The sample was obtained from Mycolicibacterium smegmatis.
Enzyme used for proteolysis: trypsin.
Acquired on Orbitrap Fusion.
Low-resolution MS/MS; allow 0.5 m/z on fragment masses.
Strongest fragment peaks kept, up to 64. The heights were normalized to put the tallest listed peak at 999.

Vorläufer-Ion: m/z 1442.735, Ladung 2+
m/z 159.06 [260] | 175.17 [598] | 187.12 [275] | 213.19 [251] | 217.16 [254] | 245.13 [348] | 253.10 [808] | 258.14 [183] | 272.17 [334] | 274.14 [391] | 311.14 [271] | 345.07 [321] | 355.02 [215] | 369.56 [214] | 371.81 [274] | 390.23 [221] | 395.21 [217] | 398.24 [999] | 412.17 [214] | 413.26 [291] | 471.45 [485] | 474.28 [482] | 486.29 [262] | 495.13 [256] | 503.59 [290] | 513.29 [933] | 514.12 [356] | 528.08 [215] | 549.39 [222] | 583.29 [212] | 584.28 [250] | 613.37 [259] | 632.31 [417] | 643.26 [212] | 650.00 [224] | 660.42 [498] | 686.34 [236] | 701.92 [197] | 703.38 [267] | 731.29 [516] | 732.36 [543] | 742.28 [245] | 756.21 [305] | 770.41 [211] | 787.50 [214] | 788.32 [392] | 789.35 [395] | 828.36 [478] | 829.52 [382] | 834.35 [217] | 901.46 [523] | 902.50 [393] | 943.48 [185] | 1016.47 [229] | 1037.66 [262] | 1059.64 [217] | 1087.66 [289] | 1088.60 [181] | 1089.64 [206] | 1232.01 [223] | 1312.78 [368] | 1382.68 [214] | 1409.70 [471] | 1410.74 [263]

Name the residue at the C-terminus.
R = arginine.

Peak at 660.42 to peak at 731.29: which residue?
The spacing comes out at 70.87. That corresponds to alanine (A), residue mass 71.04.

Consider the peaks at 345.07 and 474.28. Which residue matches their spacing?
Gap 129.21: glutamate (E), residue mass 129.04.

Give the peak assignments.
175.17 y1 +R, 274.14 y2 +V, 345.07 y3 +A, 474.28 y4 +E, 828.36 y7 +QLI, 943.48 y8 +D, 1312.78 y12, 1409.70 y13 +P, 756.21 y14^2 +T, 398.24 b3 +FLH, 513.29 b4 +D, 660.42 b5 +F, 731.29 b6 +A, 788.32 b7 +G, 901.46 b8 +I, 1016.47 b9 +D, 1087.66 b10 +A, 495.13 b4-H2O, 770.41 b7-H2O, 632.31 a5, 703.38 a6, 1059.64 a10, 159.06 immonium W, 514.12 b4 13C, 1088.60 b10 13C, 1410.74 y13 13C

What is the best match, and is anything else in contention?
FLHDFAGIDATWTPANIADQLIEAVR
ID confidence: firm, 99%
Next best: none found

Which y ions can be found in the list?
y1, y2, y3, y4, y7, y8, y12, y13 and y14.